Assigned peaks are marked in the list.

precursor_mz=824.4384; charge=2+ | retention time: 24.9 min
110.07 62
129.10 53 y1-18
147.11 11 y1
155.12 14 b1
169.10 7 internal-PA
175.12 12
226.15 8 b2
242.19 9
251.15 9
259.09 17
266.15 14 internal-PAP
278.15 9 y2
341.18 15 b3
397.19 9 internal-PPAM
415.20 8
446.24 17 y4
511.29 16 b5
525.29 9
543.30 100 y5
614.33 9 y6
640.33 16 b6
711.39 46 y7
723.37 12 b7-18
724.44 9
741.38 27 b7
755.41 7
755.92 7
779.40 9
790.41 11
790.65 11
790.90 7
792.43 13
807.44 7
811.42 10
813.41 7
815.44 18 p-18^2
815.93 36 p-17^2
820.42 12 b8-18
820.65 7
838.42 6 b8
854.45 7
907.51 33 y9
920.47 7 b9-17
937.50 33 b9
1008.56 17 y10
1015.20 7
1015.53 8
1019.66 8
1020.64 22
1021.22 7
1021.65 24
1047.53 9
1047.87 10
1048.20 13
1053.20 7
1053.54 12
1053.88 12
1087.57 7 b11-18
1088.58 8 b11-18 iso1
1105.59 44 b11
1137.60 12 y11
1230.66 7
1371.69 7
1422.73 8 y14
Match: [Delta:H(2)C(2)]-KADGLETPVPAPPAMK
Reliability: 70%
Could also be: anything else (prob. 30%)

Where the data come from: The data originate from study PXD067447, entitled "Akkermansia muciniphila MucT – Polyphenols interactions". Source organism: Akkermansia muciniphila ATCC BAA-835. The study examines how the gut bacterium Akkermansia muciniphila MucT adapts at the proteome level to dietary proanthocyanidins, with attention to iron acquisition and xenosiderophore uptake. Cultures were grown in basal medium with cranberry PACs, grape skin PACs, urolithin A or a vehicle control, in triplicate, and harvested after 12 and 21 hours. Sample details: strain: MucT (ATCC BAA-835); material: cells; medium: basal medium; treatment: vehicle control; time: 21 h. Enzyme used for proteolysis: trypsin. The measurements used Orbitrap Exploris 480 as the mass spectrometer and HCD for fragmentation.